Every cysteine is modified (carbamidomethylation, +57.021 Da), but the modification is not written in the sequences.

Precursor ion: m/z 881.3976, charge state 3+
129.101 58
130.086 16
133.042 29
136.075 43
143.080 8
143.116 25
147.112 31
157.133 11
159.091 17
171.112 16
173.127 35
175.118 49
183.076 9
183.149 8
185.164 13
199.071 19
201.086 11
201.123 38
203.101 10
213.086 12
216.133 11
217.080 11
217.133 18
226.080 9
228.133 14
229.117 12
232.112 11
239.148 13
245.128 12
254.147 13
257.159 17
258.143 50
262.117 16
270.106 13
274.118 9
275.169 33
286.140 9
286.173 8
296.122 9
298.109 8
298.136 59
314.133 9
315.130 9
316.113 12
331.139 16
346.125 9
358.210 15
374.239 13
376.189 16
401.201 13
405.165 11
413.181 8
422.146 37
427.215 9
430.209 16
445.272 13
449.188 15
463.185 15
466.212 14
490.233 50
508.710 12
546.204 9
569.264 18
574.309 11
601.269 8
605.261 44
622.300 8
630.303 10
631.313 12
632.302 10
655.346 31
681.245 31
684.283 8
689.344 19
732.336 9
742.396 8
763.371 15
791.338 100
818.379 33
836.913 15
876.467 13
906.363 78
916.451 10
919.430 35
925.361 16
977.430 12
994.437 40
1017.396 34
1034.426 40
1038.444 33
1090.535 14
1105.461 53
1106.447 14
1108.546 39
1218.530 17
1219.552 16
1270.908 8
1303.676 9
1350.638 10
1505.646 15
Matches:
1. FNCVCPFLVDTALAQDWDNSNR | 99%
Molecular formula: C114H168N32O37S2
Theoretical neutral mass: 2641.1690 Da
Precursor mass error: +0.8 ppm
Matched intensity: 36%
Backbone bonds with an ion: 15 of 21
Source protein: 15-hydroxyprostaglandin dehydrogenase [NAD(+)] (TRIADDRAFT_37607, B3RVY5)
Location: 178-199
Precursor neutral mass: 2641.171 Da
Residues whose order the peaks leave open: F1-N2, V4-C5, P6-F7, D10-A12, S20-N21
Fragment annotation:
133.042	immonium C(cam)
159.091	immonium W
175.118	y1+
262.117	b2+
286.173	int(TAL)
315.130	int(AQD)
358.210	int(PFL)
376.189	y3+
401.201	int(DTAL)
422.146	b3+
490.233	y4+
508.710	y8-H2O++
601.269	y10-NH3++
605.261	y5+
681.245	b5+
791.338	y6+
906.363	y7+
925.361	b7+
1017.396	y8-NH3+
1034.426	y8+
1038.444	b8+
1105.461	y9+
1218.530	y10+
1505.646	y13+

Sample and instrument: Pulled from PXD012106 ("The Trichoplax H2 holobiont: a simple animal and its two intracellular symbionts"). The sample is from Trichoplax sp. H2. Sample conditions: material: whole animals. For digestion, trypsin was used. Mass spectrometer: Q Exactive. Fragmentation method: HCD.